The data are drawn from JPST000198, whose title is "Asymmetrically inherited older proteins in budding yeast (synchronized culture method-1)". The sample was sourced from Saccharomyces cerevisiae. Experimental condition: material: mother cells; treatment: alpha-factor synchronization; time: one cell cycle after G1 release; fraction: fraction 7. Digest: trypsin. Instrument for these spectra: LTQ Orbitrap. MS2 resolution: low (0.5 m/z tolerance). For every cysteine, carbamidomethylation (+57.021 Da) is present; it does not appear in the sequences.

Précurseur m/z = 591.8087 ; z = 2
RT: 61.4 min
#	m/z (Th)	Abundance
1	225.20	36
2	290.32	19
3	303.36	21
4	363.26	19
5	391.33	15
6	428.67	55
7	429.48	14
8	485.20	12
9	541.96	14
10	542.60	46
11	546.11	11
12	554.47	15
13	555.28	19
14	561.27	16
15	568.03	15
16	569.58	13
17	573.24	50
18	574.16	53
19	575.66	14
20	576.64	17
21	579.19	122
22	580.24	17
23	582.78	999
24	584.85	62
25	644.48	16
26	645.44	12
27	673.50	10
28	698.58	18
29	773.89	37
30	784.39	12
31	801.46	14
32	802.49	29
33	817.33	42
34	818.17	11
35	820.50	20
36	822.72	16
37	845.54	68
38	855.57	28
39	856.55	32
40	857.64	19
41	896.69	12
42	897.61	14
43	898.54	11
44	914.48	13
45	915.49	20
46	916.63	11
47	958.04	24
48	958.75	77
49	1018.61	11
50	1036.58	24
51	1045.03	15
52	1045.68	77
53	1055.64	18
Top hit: HSIFSLETDK(+6)
Reliability: 0.98
PTMs: a heavy SILAC label on K10
Matched intensity: 53%
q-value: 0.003
Annotated peaks:
y7 845.54
y8 958.75
y9 1045.68
b2 225.20
precursor-H2O 2+ 582.78